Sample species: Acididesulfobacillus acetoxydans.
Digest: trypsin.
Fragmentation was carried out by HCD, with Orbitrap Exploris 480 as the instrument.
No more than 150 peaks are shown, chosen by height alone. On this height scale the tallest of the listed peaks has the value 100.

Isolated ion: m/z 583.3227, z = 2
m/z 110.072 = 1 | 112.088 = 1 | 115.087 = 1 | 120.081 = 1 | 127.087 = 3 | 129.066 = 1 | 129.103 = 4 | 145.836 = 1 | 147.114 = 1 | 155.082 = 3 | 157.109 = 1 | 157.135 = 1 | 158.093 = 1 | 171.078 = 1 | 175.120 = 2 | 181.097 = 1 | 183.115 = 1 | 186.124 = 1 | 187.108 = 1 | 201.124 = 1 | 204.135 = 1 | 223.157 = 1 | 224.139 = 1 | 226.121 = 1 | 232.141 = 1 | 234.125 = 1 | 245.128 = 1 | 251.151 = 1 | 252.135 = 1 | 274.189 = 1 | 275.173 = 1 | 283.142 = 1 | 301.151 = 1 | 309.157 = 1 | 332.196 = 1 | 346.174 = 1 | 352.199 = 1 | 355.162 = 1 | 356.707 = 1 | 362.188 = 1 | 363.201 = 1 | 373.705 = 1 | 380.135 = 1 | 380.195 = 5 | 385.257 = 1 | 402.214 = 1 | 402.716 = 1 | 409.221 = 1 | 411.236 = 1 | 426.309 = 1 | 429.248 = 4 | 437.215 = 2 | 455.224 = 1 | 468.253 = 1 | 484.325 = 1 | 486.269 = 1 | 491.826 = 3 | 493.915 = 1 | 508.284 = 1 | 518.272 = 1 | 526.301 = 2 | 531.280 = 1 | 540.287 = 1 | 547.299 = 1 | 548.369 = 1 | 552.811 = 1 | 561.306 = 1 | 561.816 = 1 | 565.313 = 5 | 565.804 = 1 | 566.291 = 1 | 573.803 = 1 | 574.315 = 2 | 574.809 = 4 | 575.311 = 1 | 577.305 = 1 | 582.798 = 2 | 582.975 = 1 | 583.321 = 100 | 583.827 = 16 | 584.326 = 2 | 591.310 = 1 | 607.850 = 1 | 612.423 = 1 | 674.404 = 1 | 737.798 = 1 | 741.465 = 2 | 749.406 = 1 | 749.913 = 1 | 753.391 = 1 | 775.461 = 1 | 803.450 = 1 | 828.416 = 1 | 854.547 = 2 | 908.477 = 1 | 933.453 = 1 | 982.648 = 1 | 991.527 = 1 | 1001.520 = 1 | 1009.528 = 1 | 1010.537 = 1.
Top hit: RTIGFVETSR
P(correct): 99%
Mods: none
Elemental formula: C50H84N16O16
Monoisotopic mass: 1164.6251 Da
Precursor mass error: +4.9 ppm
Intensity explained: 67%
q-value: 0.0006
Protein match: CobQ/CobB/MinD/ParA nucleotide binding domain protein (DEACI_4121, A0A8S0W5M2)
Residues: 115-124
Precursor neutral mass: 1164.631 Da
Peak annotations:
175.12	y1
363.20	y3
591.31	y5
908.48	y8
1009.53	y9
674.40	b6
803.45	b7
991.53	b9
157.11	y1-H2O
158.09	y1-NH3
245.13	y2-NH3
346.17	y3-NH3
411.24	b4-NH3
574.32	precursor-H2O++
574.81	precursor-NH3++
583.32	precursor++
112.09	immonium R-NH3
120.08	immonium F
575.31	precursor-NH3++ 13C
583.83	precursor++ 13C
584.33	precursor++ 13C2
1010.54	y9 13C
Probable second peptide in the scan: AIKLEKVPLR (2+), giving y3 385.26, b4 426.31, y4 484.33, y5 612.42, y6 741.47, y7 854.55, y8 982.65